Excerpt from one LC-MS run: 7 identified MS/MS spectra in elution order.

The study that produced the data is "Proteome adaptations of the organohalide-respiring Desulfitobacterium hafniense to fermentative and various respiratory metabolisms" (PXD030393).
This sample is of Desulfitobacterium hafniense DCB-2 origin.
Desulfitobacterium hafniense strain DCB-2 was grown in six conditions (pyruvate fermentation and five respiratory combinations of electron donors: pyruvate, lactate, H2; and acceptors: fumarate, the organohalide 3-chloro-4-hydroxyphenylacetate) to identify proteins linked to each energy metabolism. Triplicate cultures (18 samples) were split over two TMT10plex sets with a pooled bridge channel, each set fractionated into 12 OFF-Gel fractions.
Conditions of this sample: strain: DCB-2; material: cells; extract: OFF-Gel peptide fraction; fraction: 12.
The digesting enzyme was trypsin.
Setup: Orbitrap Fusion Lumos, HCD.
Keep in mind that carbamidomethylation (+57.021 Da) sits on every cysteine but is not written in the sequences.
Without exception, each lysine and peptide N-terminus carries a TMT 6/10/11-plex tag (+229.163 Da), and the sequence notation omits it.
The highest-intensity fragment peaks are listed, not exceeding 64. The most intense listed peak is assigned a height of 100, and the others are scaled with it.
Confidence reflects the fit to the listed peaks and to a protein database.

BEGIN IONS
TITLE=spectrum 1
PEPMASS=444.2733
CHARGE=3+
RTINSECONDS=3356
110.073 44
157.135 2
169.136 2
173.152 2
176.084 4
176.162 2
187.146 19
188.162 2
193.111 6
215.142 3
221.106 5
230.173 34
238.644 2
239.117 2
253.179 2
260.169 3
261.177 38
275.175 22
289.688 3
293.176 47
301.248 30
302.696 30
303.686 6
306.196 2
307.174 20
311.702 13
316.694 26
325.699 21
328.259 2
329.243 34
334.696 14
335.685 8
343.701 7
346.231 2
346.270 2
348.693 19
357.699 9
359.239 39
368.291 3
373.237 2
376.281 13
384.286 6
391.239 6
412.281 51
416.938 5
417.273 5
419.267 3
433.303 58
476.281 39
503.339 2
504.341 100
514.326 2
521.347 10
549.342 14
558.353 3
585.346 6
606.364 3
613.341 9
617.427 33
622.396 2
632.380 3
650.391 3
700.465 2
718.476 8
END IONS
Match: VM[+15.9949]HTLAGK
Confidence: 99%
Fragment matches: y3 at 504.341, y2 at 433.303, b2-CH4SO at 412.281, imm H at 110.073, b2 at 476.281, intact tag at 230.173, b1 at 329.243, y4 at 617.427, a1 at 301.248, b3^2 at 307.174, b4-H2O^2 at 348.693, TL-CO internal at 187.146, b3-CH4SO at 549.342, y1 at 376.281, b4^2 at 357.699, b3 at 613.341, y5 at 718.476, a3 at 585.346, HT-H2O internal at 221.106, TL internal at 215.142, y6-H2O^2 at 419.267, b4-CH4SO at 650.391, HT internal at 239.117, y5-H2O at 700.465

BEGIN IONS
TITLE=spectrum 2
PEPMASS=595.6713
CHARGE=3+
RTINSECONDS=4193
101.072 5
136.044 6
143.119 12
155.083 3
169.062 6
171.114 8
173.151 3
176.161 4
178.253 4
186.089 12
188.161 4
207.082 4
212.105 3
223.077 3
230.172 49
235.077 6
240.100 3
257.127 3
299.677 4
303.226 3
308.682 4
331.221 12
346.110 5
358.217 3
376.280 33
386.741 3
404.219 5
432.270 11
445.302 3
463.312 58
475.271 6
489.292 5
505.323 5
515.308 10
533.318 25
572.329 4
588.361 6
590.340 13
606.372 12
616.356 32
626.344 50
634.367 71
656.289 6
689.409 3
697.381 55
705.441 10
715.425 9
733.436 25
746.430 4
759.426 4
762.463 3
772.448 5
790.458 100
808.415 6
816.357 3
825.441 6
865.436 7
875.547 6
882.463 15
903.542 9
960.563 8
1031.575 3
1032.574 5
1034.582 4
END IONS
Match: TTTTVGLGQAM[+31.9898]SK
Confidence: 90%
Fragment matches: b6 at 790.458, b4 at 634.367, y2 at 463.312, y4 at 697.381, y3 at 626.344, intact tag at 230.172, y1 at 376.280, b4-H2O at 616.356, b5 at 733.436, b3 at 533.318, y6 at 882.463, a4 at 606.372, GQ internal at 186.089, b1 at 331.221, GL-CO internal at 143.119, b2 at 432.270, b3-H2O at 515.308, a5 at 705.441, b7 at 903.542, b5-H2O at 715.425, b8 at 960.563, GL internal at 171.114, y6-NH3 at 865.436, y5 at 825.441, AM[+31.9898] internal at 235.077, a7 at 875.547, y5-NH3 at 808.415, y5-H2O^2 at 404.219, a3 at 505.323, b6-H2O at 772.448, imm Q at 101.072, AM[+31.9898]-CO internal at 207.082, GQA internal at 257.127, a1 at 303.226, y2-H2O at 445.302, a6 at 762.463

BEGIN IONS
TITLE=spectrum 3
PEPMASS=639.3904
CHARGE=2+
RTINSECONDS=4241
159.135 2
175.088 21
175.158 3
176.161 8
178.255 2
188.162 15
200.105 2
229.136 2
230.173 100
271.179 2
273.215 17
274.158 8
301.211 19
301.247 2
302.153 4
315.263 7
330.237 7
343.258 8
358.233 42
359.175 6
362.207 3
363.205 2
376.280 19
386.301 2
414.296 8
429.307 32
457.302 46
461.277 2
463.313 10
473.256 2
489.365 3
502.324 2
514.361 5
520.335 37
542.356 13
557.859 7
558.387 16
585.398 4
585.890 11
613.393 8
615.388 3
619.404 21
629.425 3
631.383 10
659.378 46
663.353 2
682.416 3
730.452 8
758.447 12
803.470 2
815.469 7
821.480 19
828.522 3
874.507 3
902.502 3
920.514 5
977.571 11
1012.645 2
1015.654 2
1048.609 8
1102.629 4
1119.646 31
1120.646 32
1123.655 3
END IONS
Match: AGVW[+15.9949]VGSK
Confidence: 90%
Fragment matches: intact tag at 230.173, b4 at 659.378, b3 at 457.302, b2 at 358.233, y3 at 520.335, a3 at 429.307, y4 at 619.404, b1 at 301.211, y1 at 376.280, y5 at 821.480, a1 at 273.215, b5 at 758.447, y7 at 977.571, y2 at 463.313, a4 at 631.383, a5 at 730.452, VW[+15.9949]-CO internal at 274.158, b6 at 815.469, a2 at 330.237, GVW[+15.9949] internal at 359.175, VW[+15.9949] internal at 302.153, a7 at 874.507, b7 at 902.502, y3-H2O at 502.324, y5-H2O at 803.470

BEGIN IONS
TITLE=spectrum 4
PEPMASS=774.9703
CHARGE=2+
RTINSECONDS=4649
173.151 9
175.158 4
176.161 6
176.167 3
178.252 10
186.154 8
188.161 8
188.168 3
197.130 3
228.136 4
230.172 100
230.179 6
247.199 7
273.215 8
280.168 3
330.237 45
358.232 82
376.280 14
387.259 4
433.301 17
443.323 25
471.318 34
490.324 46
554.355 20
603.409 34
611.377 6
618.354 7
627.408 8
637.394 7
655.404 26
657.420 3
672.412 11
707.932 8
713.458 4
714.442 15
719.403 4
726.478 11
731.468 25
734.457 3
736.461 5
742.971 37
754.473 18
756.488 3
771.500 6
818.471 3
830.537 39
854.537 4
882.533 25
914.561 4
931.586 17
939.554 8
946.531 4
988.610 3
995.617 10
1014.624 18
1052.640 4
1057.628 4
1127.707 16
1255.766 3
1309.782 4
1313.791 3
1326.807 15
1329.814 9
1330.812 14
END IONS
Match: QLM[+15.9949]TVQLGGK
Confidence: 99%
Fragment matches: intact tag at 230.172, b1 at 358.232, y3 at 490.324, a1 at 330.237, y6 at 830.537, precursor-CH4SO^2 at 742.971, b2 at 471.318, y4 at 603.409, b4-CH4SO at 655.404, b6-CH4SO at 882.533, y5 at 731.468, a2 at 443.323, b3-CH4SO at 554.355, b5-CH4SO at 754.473, y8-CH4SO at 1014.624, y7 at 931.586, y2 at 433.301, y9-CH4SO at 1127.707, y5-NH3 at 714.442, y1 at 376.280, b7-CH4SO at 995.617, b3 at 618.354, b6 at 946.531, b4 at 719.403, b8-CH4SO at 1052.640, y7-NH3 at 914.561, VQ internal at 228.136, b5 at 818.471

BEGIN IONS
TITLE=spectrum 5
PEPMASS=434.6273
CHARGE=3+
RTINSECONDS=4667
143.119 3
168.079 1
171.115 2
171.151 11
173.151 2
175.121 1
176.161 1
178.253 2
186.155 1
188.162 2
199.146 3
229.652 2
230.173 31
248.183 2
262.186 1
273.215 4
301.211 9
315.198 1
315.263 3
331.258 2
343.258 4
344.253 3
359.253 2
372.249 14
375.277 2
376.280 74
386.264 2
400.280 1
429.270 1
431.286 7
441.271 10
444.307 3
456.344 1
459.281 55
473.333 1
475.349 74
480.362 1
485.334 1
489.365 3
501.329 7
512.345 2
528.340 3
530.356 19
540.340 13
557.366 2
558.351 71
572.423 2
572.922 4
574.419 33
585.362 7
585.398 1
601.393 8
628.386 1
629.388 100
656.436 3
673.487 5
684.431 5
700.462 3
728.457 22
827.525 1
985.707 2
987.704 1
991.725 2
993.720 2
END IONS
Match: AASVAVVVK
Confidence: 99%
Fragment matches: b5 at 629.388, y2 at 475.349, y1 at 376.280, b4 at 558.351, b3 at 459.281, y3 at 574.419, intact tag at 230.173, b6 at 728.457, a4 at 530.356, b2 at 372.249, b4-H2O at 540.340, VV-CO internal at 171.151, b3-H2O at 441.271, b1 at 301.211, a5 at 601.393, a3 at 431.286, y4 at 673.487, a1 at 273.215, a6 at 700.462, VV internal at 199.146, VA-CO internal at 143.119, a2 at 344.253, VA internal at 171.115, y1-NH3 at 359.253, b7 at 827.525

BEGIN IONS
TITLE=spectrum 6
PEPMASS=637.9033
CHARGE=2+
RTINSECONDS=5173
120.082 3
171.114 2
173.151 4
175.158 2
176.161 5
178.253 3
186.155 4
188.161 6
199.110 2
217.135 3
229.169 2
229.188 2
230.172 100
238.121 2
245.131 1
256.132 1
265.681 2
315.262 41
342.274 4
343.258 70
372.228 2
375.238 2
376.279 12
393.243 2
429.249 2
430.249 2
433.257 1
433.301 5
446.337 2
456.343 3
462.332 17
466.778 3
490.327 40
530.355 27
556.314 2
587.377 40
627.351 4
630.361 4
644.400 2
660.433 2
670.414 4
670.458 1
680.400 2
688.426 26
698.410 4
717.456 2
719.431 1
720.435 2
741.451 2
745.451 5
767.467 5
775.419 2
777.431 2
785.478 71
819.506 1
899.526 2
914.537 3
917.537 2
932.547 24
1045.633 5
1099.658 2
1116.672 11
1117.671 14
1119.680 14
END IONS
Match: LFPTGPGK
Confidence: 99%
Fragment matches: intact tag at 230.172, y6 at 785.478, b1 at 343.258, a1 at 315.262, b3 at 587.377, b2 at 490.327, y3 at 530.355, b4 at 688.426, y7 at 932.547, a2 at 462.332, y1 at 376.279, y6-H2O at 767.467, y2 at 433.301, b5 at 745.451, b4-H2O at 670.414, FP-CO internal at 217.135, imm F at 120.082, y7-H2O at 914.537, y7^2 at 466.778, PT-CO internal at 171.114, y6^2 at 393.243, PTG-H2O internal at 238.121, PT internal at 199.110, a4 at 660.433, a5 at 717.456, b7 at 899.526, PTG internal at 256.132, FP internal at 245.131

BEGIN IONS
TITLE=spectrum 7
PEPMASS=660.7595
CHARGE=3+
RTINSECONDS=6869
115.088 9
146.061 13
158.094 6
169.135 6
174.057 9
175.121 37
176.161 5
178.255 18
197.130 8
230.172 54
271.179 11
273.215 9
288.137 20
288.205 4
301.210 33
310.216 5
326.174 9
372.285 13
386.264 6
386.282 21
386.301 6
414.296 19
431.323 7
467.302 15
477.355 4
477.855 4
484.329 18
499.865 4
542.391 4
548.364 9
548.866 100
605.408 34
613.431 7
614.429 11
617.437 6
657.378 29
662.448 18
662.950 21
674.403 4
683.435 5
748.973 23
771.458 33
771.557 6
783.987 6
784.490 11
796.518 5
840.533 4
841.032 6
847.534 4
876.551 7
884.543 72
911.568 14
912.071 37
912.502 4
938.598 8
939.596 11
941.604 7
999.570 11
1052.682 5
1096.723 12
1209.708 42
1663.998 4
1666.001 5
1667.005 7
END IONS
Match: AIKPLDLPW[+3.9949]PVLR
Confidence: 90%
Fragment matches: b6^2 at 548.866, y7 at 884.543, intact tag at 230.172, y10 at 1209.708, y1 at 175.121, b7^2 at 605.408, y6 at 771.458, b1 at 301.210, y5-NH3 at 657.378, b9^2 at 748.973, b3^2 at 386.282, PW[+3.9949] internal at 288.137, b2 at 414.296, y4 at 484.329, y4-NH3 at 467.302, b6 at 1096.723, y11^2 iso1 at 784.490, y8 at 999.570, y2-NH3 at 271.179, a1 at 273.215, PLD internal at 326.174, PV internal at 197.130, y11^2 at 783.987, PV-CO internal at 169.135, y1-NH3 at 158.094, b3 at 771.557, a2 at 386.301, y12^2 iso1 at 841.032, KPLD internal at 683.435, PVL internal at 310.216, y5 at 674.403, y12^2 at 840.533, y2 at 288.205